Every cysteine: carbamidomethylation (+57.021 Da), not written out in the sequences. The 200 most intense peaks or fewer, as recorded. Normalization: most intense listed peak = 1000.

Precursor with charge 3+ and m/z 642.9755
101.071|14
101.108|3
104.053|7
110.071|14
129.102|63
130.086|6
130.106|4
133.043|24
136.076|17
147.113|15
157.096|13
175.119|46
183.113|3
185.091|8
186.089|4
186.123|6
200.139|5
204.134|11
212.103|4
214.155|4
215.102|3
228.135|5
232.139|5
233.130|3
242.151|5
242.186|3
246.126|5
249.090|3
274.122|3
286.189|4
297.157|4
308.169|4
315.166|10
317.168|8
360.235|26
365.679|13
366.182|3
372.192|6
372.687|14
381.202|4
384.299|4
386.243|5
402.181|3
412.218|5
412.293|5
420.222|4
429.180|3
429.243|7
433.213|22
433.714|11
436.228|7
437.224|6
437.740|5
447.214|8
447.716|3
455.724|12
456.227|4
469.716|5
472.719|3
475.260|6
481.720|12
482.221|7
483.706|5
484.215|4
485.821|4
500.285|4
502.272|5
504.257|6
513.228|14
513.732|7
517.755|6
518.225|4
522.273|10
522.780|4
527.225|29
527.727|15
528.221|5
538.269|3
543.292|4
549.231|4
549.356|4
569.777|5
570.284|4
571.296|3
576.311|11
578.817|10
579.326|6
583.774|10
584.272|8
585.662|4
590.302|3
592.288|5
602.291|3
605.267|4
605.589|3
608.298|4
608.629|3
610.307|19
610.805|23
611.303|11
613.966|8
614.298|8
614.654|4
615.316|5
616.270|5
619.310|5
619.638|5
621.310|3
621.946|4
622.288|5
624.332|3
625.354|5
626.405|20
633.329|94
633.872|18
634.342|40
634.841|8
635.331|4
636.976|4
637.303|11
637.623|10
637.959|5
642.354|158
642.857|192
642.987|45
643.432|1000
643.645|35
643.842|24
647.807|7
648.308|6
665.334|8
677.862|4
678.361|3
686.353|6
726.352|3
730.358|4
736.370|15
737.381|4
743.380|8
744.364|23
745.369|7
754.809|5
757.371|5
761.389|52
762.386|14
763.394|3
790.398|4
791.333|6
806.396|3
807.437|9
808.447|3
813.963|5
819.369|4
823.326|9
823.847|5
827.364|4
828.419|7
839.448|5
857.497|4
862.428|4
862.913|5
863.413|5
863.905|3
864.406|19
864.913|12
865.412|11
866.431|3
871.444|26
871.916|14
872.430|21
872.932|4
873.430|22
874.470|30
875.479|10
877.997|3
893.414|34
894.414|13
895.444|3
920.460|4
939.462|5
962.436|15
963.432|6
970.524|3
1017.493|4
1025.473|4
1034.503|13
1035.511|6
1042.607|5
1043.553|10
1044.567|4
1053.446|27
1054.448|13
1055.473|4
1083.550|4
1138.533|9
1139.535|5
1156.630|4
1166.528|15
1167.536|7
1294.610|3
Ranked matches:
- SPYREPYCLQGTDGKR: 99%
Cleavages seen: 12 of 15
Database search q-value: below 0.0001
Neutral mass: 1925.905 Da
Labelled peaks:
imm(Q): 101.071
imm(K): 101.108
imm(C(cam)): 133.043
imm(Y): 136.076
a2: 157.096
y1: 175.119
b2: 185.091
internal GK: 186.123
internal LQ-CO: 214.155
internal LQ: 242.151
internal CL-CO: 246.126
internal CL: 274.122
y2-NH3: 286.189
y6²⁺: 317.168
y3: 360.235
b6²⁺: 365.679
b6²⁺ isotope: 366.182
y7-H2O²⁺: 372.192
y7-NH3²⁺: 372.687
y7²⁺: 381.202
internal CLQ: 402.181
y8²⁺: 437.740
b7²⁺: 447.214
b7²⁺ isotope: 447.716
y4: 475.260
b4: 504.257
y9²⁺: 517.755
b8-H2O²⁺: 518.225
b8²⁺: 527.225
b8²⁺ isotope: 527.727
y5: 576.311
b9²⁺: 583.774
b9²⁺ isotope: 584.272
y15³⁺: 613.966
y15³⁺ isotope: 614.298
y6-H2O: 615.316
b5-NH3: 616.270
y6: 633.329
precursor-H2O³⁺: 636.976
precursor-NH3³⁺: 637.303
b6: 730.358
y7-H2O: 743.380
y7-NH3: 744.364
y7-NH3 isotope: 745.369
y7: 761.389
y7 isotope: 762.386
y7 2nd isotope: 763.394
y14-H2O²⁺: 862.913
y14-H2O²⁺ isotope: 863.413
y14²⁺: 871.916
y8: 874.470
y8 isotope: 875.479
b7: 893.414
b7 isotope: 894.414
y9: 1034.503
y9 isotope: 1035.511
b8: 1053.446
b8 isotope: 1054.448
a9: 1138.533
a9 isotope: 1139.535
b9: 1166.528
b9 isotope: 1167.536
Probably mixed in: KLGIHAYGNVGR/2 at m/z 642.86, with y2 232.139, b2 242.186, b4 412.293, y5 502.272, y6 665.334, y7 736.370, y8 873.430

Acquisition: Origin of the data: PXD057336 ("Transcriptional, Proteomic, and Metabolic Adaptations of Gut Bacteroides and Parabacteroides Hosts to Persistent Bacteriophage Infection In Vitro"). For digestion, trypsin was used. Fragmentation: HCD; instrument: Orbitrap Exploris 480.